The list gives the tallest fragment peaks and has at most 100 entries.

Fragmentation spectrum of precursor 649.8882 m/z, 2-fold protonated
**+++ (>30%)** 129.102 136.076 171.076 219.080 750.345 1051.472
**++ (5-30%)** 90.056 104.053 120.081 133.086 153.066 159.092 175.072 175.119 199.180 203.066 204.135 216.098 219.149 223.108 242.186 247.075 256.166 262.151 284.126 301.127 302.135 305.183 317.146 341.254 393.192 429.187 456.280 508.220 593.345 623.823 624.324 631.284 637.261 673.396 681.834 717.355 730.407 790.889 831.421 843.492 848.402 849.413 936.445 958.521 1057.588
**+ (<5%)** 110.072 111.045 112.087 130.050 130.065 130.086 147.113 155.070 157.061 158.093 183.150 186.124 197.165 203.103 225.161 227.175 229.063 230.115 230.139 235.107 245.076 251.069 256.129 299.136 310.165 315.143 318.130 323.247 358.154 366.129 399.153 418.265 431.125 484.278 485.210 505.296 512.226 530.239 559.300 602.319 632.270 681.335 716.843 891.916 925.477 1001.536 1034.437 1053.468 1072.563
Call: LKVDLGPASLTGK
P(correct): 99%
Modified residues: none
Formula: C58H103N15O18
Calculated mass: 1297.7606 Da
Matched intensity: 30%
Taxon: Myxococcus xanthus
Residues the ladder does not order: P7-A8
Interpreted peaks: 147.113 = y1, 204.135 = y2, 305.183 = y3, 418.265 = y4, 505.296 = y5, 673.396 = y7, 730.407 = y8, 843.492 = y9, 958.521 = y10, 1057.588 = y11, 593.345 = y12^2+, 242.186 = b2, 341.254 = b3, 456.280 = b4, 129.102 = y1-18, 130.086 = y1-17, 186.124 = y2-18, 559.300 = y6-17, 225.161 = b2-17, 323.247 = b3-18

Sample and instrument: The sample derives from Myxococcus xanthus DK 1622. Recorded for this sample: strain: DK1622 derivative. Proteolysis was carried out with trypsin. Spectrometer: Q Exactive.